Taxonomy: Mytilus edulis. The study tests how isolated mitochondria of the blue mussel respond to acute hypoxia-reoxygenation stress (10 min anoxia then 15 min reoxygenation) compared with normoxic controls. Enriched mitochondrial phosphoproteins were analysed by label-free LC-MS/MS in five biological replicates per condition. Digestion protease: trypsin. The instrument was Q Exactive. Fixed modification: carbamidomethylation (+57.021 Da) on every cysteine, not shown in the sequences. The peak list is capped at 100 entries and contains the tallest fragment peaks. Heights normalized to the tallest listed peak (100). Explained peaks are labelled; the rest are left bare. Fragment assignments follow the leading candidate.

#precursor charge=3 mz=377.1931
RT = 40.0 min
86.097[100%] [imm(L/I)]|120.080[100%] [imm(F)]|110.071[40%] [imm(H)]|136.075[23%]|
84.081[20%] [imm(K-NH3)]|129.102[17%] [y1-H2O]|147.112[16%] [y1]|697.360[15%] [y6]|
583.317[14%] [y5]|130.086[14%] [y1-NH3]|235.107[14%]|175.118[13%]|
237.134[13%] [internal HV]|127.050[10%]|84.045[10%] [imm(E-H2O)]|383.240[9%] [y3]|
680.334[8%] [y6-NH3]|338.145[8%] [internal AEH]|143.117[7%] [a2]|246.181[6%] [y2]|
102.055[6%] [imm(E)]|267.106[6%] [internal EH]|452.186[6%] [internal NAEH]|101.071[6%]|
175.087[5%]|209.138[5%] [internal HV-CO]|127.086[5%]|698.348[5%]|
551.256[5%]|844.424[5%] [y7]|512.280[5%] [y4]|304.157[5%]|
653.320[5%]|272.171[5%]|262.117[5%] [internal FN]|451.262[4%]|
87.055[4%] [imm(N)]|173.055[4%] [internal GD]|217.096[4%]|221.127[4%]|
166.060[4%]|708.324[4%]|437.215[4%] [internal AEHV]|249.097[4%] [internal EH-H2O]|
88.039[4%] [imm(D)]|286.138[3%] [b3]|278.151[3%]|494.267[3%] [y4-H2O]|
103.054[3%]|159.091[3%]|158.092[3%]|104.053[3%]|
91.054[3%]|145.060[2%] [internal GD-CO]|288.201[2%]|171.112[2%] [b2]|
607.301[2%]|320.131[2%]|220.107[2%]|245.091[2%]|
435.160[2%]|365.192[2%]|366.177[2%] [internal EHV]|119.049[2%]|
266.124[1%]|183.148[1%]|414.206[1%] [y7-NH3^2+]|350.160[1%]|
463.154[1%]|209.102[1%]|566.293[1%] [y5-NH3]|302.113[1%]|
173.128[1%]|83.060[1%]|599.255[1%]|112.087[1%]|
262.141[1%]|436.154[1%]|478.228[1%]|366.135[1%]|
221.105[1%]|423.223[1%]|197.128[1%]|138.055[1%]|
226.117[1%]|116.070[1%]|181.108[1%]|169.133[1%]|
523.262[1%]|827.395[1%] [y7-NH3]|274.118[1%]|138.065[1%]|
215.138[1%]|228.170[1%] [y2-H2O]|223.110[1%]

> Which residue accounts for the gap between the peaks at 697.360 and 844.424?
Between the peaks lies a gap of 147.064, matching phenylalanine (F), for which the residue mass is 147.068.

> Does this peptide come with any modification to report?
No.

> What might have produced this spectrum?
IGDFNAEHVK 99%